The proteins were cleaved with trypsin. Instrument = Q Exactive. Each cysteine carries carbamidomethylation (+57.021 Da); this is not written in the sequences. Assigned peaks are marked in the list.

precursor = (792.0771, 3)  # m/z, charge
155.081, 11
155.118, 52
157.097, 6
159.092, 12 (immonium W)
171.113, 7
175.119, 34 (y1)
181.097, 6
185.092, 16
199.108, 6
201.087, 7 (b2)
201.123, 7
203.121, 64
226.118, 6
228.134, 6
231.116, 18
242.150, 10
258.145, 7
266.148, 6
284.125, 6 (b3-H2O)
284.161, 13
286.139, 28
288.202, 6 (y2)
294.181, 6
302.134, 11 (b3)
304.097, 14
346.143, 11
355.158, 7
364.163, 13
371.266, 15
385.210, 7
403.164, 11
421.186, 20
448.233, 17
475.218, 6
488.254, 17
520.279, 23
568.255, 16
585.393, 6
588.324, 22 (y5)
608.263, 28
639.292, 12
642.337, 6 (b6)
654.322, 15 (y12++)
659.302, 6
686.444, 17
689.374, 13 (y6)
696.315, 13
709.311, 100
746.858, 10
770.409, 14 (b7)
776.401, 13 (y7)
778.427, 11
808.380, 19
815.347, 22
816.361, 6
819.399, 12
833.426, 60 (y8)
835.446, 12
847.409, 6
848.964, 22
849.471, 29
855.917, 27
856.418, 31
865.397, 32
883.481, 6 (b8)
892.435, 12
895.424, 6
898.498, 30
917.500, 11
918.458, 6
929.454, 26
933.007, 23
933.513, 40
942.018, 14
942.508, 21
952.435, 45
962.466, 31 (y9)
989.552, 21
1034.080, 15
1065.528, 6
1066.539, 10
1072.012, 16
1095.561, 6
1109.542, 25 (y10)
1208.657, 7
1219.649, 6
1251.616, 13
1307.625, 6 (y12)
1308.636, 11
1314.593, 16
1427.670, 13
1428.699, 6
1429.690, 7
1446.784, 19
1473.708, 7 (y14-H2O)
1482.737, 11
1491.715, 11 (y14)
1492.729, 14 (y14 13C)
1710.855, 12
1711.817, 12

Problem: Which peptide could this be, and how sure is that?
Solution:
#1 AETLNLQIPSPTFEGSTGGWLR, strong, 90%

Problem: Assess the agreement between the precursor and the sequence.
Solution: Calc. m/z 792.0728, error +5.5 ppm.